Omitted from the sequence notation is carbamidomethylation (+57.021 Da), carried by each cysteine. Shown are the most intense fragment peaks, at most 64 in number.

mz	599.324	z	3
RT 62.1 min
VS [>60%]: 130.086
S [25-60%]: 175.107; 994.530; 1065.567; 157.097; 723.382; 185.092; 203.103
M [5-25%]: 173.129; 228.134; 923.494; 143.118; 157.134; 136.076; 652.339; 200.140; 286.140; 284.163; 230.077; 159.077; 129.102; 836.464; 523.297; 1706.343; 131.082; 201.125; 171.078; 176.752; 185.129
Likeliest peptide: TTTSINLAASLAEYGRK
Posterior probability: 99%
Mods: none | Matched intensity: 85% | Cleavages seen: 8 of 16 | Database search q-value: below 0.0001 | Measured neutral mass: 1794.950 Da
Identified fragments: 523.30 = y4, 652.34 = y5, 723.38 = y6, 836.46 = y7, 923.49 = y8, 994.53 = y9, 1065.57 = y10, 203.10 = b2, 129.10 = y1-H2O, 130.09 = y1-NH3, 185.09 = b2-H2O, 286.14 = b3-H2O, 175.11 = a2, 131.08 = internal-AS-CO, 157.13 = internal-LA-CO, 159.08 = internal-AS, 173.13 = internal-SI-CO, 185.13 = internal-LA, 200.14 = internal-IN-CO, 201.13 = internal-SI, 228.13 = internal-IN, 136.08 = immonium Y

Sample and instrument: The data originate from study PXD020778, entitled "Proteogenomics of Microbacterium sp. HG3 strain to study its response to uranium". Sample source (organism): Microbacterium sp. Experimental condition: strain: HG3. Proteins were digested with trypsin. Instrument of acquisition: Q Exactive HF.